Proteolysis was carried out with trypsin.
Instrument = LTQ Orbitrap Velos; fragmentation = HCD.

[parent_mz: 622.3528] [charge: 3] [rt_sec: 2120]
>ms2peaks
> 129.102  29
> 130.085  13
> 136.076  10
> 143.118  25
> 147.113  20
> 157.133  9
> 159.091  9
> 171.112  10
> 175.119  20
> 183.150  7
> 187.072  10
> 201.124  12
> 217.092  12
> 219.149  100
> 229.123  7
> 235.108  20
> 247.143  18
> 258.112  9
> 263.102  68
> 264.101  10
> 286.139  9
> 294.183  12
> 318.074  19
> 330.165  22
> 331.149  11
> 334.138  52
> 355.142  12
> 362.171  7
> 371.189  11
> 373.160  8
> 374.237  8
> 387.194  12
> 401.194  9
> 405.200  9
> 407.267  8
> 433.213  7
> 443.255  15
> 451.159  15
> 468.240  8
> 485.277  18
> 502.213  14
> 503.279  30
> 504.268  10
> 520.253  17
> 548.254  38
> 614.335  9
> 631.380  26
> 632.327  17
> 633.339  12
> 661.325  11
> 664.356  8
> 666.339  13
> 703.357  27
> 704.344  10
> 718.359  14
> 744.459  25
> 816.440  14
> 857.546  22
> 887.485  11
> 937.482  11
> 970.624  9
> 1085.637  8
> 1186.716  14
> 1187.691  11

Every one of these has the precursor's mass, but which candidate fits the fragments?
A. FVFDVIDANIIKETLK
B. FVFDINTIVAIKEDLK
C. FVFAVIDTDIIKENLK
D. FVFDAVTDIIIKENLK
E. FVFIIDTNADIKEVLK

(D)
The matched b and y ions number 2 for A, 3 for B, 7 for C, 10 for D and 2 for E.

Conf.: firm, 99%
Peaks accounted for: 147.11 is y1 +K; 374.24 is y3 +NL; 503.28 is y4 +E; 631.38 is y5 +K; 744.46 is y6 +I; 857.55 is y7 +I; 970.62 is y8 +I; 1085.64 is y9 +D; 1186.72 is y10 +T; 247.14 is b2 +FV; 129.10 is y1-H2O; 130.09 is y1-NH3; 485.28 is y4-H2O; 661.33 is b6-H2O; 219.15 is a2; 286.14 is internal-DAV; 330.17 is internal-TDI; 334.14 is internal-FDA; 362.17 is internal-VFD